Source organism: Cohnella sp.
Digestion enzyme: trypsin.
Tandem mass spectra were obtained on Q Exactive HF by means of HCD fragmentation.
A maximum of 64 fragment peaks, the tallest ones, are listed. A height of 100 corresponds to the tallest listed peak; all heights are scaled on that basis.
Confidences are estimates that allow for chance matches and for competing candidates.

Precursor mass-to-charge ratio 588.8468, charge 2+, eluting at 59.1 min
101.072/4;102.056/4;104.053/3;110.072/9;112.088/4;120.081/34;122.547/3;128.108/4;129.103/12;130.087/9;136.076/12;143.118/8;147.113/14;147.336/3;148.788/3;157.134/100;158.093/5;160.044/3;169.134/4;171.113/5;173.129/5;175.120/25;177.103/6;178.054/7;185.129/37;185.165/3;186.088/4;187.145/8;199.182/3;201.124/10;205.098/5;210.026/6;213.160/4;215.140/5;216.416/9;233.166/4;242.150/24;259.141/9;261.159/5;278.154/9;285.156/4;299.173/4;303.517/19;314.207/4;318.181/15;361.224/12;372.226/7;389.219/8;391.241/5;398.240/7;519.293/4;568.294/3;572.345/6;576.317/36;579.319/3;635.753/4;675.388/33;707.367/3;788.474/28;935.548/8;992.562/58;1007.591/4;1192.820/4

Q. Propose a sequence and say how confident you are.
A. AIGFLVGQIMK
Assignment confidence: confident

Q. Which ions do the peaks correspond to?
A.
| m/z | ion |
|---|---|
| 147.113 | y1 |
| 278.154 | y2 |
| 391.241 | y3 |
| 519.293 | y4 |
| 576.317 | y5 |
| 675.388 | y6 |
| 788.474 | y7 |
| 935.548 | y8 |
| 992.562 | y9 |
| 185.129 | b2 |
| 242.150 | b3 |
| 389.219 | b4 |
| 129.103 | y1-H2O |
| 130.087 | y1-NH3 |
| 157.134 | a2 |
| 361.224 | a4 |
| 143.118 | int. IG-CO |
| 158.093 | int. GQ-CO |
| 171.113 | int. IG |
| 177.103 | int. GF-CO |
| 185.165 | int. LV-CO |
| 186.088 | int. GQ |
| 205.098 | int. GF |
| 213.160 | int. LV |
| 233.166 | int. FL-CO |
| 261.159 | int. FL |
| 285.156 | int. VGQ |
| 299.173 | int. GQI |
| 318.181 | int. IGF |
| 398.240 | int. LVGQ |
| 101.072 | imm. Q |
| 104.053 | imm. M |
| 120.081 | imm. F |

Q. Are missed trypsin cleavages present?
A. Count: 0.

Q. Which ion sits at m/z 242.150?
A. m/z 242.150 is b3: the first 3 residues (AIG), charge 1+.

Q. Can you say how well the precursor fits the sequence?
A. m/z calculated: 588.8441. Resulting error: +4.6 ppm.